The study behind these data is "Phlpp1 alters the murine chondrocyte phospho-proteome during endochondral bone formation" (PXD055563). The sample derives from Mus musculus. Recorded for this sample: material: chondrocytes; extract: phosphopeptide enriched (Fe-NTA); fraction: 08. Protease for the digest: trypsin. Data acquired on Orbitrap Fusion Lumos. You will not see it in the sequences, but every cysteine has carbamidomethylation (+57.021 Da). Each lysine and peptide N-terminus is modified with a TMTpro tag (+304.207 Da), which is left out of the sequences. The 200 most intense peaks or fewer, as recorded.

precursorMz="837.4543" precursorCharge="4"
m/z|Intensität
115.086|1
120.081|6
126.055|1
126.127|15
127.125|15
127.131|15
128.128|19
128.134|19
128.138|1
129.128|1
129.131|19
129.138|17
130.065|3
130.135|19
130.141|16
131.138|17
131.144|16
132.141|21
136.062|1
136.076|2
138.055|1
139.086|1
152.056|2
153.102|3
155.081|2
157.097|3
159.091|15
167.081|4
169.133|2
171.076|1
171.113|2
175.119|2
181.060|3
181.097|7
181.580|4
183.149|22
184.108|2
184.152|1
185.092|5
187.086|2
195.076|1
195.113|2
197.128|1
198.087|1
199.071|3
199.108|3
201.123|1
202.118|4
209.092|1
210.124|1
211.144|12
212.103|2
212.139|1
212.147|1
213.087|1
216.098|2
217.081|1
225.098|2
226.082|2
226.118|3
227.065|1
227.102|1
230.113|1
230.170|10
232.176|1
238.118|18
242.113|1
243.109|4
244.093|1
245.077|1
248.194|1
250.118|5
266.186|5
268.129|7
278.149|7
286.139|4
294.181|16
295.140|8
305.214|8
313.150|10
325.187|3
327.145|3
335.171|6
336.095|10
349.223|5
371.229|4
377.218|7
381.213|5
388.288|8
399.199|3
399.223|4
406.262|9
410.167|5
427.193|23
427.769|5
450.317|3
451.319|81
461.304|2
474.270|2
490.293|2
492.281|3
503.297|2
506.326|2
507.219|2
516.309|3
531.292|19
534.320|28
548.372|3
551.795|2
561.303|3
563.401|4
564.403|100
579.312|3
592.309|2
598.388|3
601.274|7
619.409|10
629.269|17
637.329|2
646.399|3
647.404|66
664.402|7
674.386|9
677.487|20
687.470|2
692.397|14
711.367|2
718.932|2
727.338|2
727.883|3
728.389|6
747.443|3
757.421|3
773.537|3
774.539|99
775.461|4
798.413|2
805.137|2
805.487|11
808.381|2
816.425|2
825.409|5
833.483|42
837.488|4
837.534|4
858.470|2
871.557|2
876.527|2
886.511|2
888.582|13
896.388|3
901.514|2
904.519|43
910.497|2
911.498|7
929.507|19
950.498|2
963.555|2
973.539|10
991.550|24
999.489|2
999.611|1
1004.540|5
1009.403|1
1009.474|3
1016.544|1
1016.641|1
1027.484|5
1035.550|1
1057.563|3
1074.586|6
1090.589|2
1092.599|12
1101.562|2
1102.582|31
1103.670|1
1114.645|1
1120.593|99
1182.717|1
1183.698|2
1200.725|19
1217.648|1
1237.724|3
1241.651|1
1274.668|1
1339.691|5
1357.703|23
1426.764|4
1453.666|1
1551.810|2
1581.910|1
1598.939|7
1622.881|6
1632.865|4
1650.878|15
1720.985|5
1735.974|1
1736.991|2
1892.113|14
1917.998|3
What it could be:
* TQLWASEPGT[Phospho]PPVPTSLPSQNPILK	0.99
Chemical formula: C137[13C]14H243N32[15N]4O46P | Error: +0.3 ppm | Explained intensity: 76% | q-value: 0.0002 | From protein: Serrate RNA effector molecule homolog (Srrt, Q99MR6) | Position in protein: 534-558 | Species: Mus musculus | Neutral mass: 3345.788 Da | Order not fixed by the main ion series: P11-V13, P14-L17
Fragment matches:
mz,ion
564.403,y2
1120.593,b7
774.539,y4
451.319,y1
647.404,b3
904.519,b5
833.483,b4
1102.582,b7-H2O
534.320,b2
991.550,b6
427.193,internal-PSQN
1357.703,b10-H3PO4
183.149,internal-LP-CO
132.141,reporter
677.487,y3
128.128,reporter
130.135,reporter
128.134,reporter
129.131,reporter
1200.725,y8
129.138,reporter
629.269,internal-PGT[Phospho]PPV
131.138,reporter
294.181,internal-PPV
130.141,reporter
131.144,reporter
1650.878,b13-H3PO4
126.127,reporter
127.131,reporter
159.091,imm. W
127.125,reporter
1892.113,y15
888.582,y5
1092.599,a7
211.144,internal-LP
805.487,a4
619.409,a3
313.150,internal-PSQ
973.539,b6-H2O
336.095,internal-PGT[Phospho]
406.262,b1
295.140,internal-PSQ-H2O
305.214,whole tag
268.129,internal-PTS-H2O
1598.939,y12
181.097,internal-PT-H2O
185.092,internal-PS
167.081,internal-PS-H2O
286.139,internal-PTS
399.223,internal-PTSL
243.109,internal-QN
325.187,internal-NPI
492.281,internal-PPVPT
199.108,internal-PT
199.071,internal-SE-H2O
157.097,internal-PS-CO
516.309,b2-H2O
579.312,internal-PPVPTS
1551.810,b12-H3PO4
871.557,y5-NH3
216.098,internal-SQ
195.113,internal-PP
169.133,internal-PV-CO
1183.698,y8-NH3
212.103,internal-NP
963.555,a6
876.527,a5
155.081,internal-PG
637.329,internal-PSQNPI
184.108,internal-NP-CO
506.326,a2
886.511,b5-H2O
171.113,internal-PT-CO
197.128,internal-PV
1103.670,y7
198.087,internal-SQ-H2O
1274.668,b9
999.611,y6-NH3
1016.641,y6
184.152,internal-LP-CO+i
209.092,internal-EP-H2O
217.081,internal-SE
1217.648,b8
212.147,internal-LP+i
1182.717,y8-H2O
128.138,reporter
1581.910,y12-NH3
129.128,reporter
227.102,internal-EP
201.123,internal-SL